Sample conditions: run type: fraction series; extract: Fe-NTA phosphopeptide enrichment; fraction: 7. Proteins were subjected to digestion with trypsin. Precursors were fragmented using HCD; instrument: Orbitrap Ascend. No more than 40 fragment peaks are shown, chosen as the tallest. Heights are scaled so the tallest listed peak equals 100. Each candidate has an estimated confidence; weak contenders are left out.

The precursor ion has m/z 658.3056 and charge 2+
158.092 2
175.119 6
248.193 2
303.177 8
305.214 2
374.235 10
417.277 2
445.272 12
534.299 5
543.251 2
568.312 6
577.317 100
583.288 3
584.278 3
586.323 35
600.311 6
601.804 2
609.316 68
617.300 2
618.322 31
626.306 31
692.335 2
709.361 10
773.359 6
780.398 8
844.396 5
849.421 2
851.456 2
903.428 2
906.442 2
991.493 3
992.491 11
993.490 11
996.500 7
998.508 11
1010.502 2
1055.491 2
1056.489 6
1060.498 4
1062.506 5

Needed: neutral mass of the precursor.
1314.597 Da, calculated as (m/z − 1.00728) × 2.

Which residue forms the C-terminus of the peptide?
That is arginine (R).

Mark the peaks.
158.092	y1-NH3
175.119	y1
303.177	y3
305.214	tag ion
445.272	b2-H3PO4
543.251	b2
609.316	prec-H3PO4 2+
626.306	prec-CH4SO 2+
709.361	y7-CH4SO
773.359	y7
780.398	y8-CH4SO
844.396	y8

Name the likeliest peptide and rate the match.
(+304.21)-S(+79.97)APPM(+15.99)EGAR
Chance of being right: 99%
Could also be: nothing close